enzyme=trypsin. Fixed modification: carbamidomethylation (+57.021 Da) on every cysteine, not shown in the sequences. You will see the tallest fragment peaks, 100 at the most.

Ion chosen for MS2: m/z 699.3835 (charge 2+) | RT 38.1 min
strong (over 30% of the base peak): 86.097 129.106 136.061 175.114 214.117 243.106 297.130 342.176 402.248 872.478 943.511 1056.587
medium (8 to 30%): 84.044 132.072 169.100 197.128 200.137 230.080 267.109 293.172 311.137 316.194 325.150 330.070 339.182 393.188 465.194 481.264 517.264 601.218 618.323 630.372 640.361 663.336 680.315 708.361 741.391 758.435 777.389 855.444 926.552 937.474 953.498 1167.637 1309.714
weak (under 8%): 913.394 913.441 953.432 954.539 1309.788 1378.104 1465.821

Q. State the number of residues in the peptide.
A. Residue count: 12.

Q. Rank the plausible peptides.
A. VNQLANQIDNLR, high, 99%

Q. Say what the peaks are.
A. 84.044: imm(Q-NH3), 86.097: imm(L/I), 175.114: y1+, 214.117: b2+, 230.080: internal DN, 243.106: internal NQ, 325.150: b3-NH3+, 342.176: b3+, 402.248: y3+, 517.264: y4+, 630.372: y5+, 640.361: b6+, 741.391: y6-NH3+, 758.435: y6+, 855.444: y7-NH3+, 872.478: y7+, 943.511: y8+, 1056.587: y9+, 1167.637: y10-NH3+